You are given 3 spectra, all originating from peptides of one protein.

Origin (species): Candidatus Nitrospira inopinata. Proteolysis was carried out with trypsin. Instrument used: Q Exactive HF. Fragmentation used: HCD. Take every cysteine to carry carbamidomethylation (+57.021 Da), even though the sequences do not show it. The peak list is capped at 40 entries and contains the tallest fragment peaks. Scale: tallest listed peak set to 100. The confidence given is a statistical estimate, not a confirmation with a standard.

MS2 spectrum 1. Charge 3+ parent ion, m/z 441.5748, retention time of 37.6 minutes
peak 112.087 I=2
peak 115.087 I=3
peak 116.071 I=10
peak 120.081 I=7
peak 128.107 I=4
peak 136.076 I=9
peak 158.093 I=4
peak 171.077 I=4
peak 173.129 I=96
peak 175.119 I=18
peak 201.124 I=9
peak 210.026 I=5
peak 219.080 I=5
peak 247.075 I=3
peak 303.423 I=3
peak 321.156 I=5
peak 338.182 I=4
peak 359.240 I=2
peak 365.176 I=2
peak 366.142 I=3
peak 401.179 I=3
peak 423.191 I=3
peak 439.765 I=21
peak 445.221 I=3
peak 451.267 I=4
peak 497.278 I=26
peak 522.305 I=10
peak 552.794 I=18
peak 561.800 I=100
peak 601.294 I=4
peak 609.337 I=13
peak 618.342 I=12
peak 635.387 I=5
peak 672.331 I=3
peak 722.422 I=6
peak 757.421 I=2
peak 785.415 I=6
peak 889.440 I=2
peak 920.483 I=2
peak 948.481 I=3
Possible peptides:
#1 SLEDRISALYR (confidence 0.99)
Marked peaks: 112.09 (imm R-NH3) | 136.08 (imm Y) | 158.09 (y(1)-NH3) | 173.13 (a(2)) | 175.12 (y(1)) | 201.12 (b(2)) | 321.16 (y(2)-NH3) | 338.18 (y(2)) | 401.18 (int EDR) | 439.77 (y(7) 2+) | 451.27 (y(3)) | 497.28 (y(8) 2+) | 522.31 (y(4)) | 552.79 (y(9)-H2O 2+) | 561.80 (y(9) 2+) | 601.29 (b(5)) | 609.34 (y(5)) | 618.34 (y(10) 2+) | 722.42 (y(6))

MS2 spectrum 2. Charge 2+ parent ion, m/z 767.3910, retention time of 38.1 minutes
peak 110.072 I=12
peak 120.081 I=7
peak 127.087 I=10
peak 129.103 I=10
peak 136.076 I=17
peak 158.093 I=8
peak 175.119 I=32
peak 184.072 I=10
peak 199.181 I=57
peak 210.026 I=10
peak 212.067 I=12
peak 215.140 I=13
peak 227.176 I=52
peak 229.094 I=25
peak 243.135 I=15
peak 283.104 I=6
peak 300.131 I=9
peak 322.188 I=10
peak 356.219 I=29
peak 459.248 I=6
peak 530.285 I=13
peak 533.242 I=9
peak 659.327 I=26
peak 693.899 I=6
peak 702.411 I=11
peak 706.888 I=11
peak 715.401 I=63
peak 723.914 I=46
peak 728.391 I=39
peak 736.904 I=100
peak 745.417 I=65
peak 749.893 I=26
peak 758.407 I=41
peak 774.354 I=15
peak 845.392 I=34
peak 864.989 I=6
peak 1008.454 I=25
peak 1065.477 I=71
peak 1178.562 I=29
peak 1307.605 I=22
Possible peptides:
#1 LLELGYADEAHFR (confidence 0.99)
Marked peaks: 110.07 (imm H) | 120.08 (imm F) | 136.08 (imm Y) | 158.09 (y(1)-NH3) | 175.12 (y(1)) | 199.18 (a(2)) | 215.14 (int LE-CO) | 227.18 (b(2)) | 243.14 (int LE) | 322.19 (y(2)) | 356.22 (b(3)) | 459.25 (y(3)) | 530.29 (y(4)) | 533.24 (y(9) 2+) | 659.33 (y(5)) | 774.35 (y(6)) | 845.39 (y(7)) | 1008.45 (y(8)) | 1065.48 (y(9)) | 1178.56 (y(10)) | 1307.61 (y(11))

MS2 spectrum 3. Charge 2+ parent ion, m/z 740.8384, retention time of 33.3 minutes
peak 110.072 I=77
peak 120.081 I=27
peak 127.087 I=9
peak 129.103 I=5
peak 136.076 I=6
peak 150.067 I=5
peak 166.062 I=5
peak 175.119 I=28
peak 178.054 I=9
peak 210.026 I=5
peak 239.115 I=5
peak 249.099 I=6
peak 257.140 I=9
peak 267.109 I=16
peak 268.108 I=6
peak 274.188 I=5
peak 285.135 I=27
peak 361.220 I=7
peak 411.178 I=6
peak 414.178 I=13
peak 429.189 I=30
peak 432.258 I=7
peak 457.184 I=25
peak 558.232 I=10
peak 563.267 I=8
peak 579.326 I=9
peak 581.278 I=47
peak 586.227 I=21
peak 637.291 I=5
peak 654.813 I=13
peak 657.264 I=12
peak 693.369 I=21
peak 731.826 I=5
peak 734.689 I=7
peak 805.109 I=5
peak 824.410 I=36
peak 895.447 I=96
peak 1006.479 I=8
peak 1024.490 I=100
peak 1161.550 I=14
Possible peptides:
#1 GDFHEAMNFASVR (confidence 0.99)
Marked peaks: 110.07 (imm H) | 120.08 (imm F) | 175.12 (y(1)) | 239.12 (int HE-CO) | 249.10 (int HE-H2O) | 257.14 (int FH-CO) | 267.11 (int HE) | 274.19 (y(2)) | 285.14 (int FH) | 361.22 (y(3)) | 414.18 (int FHE) | 429.19 (a(4)) | 432.26 (y(4)) | 457.18 (b(4)) | 558.23 (a(5)) | 579.33 (y(5)) | 581.28 (y(10) 2+) | 586.23 (b(5)) | 654.81 (y(11) 2+) | 657.26 (b(6)) | 693.37 (y(6)) | 731.83 (p-H2O 2+) | 824.41 (y(7)) | 895.45 (y(8)) | 1006.48 (y(9)-H2O) | 1024.49 (y(9)) | 1161.55 (y(10))

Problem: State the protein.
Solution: Putative Pyruvate dehydrogenase E1 component, subunit alpha (NITINOP_0949, A0A0S4KU64).

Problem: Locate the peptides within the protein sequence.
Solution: SLEDRISALYR (27-37), GDFHEAMNFASVR (158-170), LLELGYADEAHFR (280-292).

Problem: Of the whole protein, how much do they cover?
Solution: The sequence coverage is 37 of 333 residues, equal to 11%.